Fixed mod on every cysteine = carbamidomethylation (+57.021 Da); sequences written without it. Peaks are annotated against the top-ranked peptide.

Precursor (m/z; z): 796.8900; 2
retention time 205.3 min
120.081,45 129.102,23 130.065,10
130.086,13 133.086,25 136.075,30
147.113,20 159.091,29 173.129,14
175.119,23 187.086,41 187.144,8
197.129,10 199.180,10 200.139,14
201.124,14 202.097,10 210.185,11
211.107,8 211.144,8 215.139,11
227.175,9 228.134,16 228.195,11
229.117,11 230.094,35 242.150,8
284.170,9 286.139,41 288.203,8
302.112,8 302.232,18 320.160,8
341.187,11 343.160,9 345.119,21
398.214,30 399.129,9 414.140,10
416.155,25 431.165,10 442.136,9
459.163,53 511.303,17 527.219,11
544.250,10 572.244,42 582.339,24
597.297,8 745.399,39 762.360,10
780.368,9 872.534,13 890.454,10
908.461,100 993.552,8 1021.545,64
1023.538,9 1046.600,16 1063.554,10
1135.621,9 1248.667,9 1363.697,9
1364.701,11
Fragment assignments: y1 at 147.113, y2 at 284.170, y4 at 398.214, y5 at 511.303, y6 at 582.339, y7 at 745.399, y8 at 908.461, y9 at 1021.545, y11 at 1248.667, y12 at 1363.697, b1 at 230.094, b2 at 345.119, b3 at 459.163, b4 at 572.244, y1-H2O at 129.102, y1-NH3 at 130.086, b3-NH3 at 442.136, a1 at 202.097, a3 at 431.165, a4 at 544.250, int. LI-CO at 199.180, int. NL-CO at 200.139, int. LI at 227.175, int. NL at 228.134, int. ALG at 242.150, int. DNL at 343.160, immonium Y at 136.075, immonium W at 159.091, y12 isotope at 1364.701
Assignment: [Carbamyl]-WDNLIYYALGGHK, 0.99
Modified residues: carbamylation on the N-terminus; Monoisotopic mass: 1591.7783 Da; Precursor mass error: -8.1 ppm; Share of listed intensity explained: 58%

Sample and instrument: Sample source (organism): Homo sapiens. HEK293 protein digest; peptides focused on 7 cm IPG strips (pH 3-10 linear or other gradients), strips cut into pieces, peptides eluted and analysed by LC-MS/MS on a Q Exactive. Experimental condition: run type: fraction series; strain: HEK293; material: cells; dose: 250 µg peptide; fraction: 04. The proteins had been digested by trypsin. Fragmentation = HCD.